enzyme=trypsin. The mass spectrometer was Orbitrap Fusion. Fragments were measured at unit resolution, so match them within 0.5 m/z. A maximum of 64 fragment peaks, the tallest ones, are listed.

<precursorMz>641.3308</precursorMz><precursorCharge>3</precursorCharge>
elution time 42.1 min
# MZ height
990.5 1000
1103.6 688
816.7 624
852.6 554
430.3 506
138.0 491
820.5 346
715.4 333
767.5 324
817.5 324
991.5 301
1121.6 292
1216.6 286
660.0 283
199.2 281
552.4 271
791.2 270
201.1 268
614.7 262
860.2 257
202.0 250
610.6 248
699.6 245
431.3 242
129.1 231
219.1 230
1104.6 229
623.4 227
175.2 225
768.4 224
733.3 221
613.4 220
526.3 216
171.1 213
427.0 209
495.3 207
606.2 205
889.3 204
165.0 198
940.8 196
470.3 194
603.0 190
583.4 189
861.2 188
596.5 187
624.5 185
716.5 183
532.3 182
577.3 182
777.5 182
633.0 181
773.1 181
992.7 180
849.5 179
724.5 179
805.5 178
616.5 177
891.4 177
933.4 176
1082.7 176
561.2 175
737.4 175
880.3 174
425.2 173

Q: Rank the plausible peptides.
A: AM(+15.99)AVDTTILGLSKEEAEK
Posterior probability: 99%

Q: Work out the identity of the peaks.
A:
990.5 y9
1103.6 y10
816.7 y15++
852.6 y16++
820.5 y7
767.5 y14++
991.5 y9 isotope
1216.6 y11
201.1 b2-H2O
129.1 y1-H2O
219.1 b2
1104.6 y10 isotope
733.3 y6
495.3 b10++
933.4 y8

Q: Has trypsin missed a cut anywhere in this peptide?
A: 1 found, after K13.

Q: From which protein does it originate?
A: Glucose-1-phosphate adenylyltransferase large subunit 1, chloroplastic (ADG2, P55229), residues 279 to 296; the same sequence is also encoded elsewhere (other genes: 3).

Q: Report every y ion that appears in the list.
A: y6, y7, y8, y9, y10, y11, y14, y15 and y16.

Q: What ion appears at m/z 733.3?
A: The peak at m/z 733.3 is the ion y6, which here means the last 6 residues (KEEAEK), charge 1+.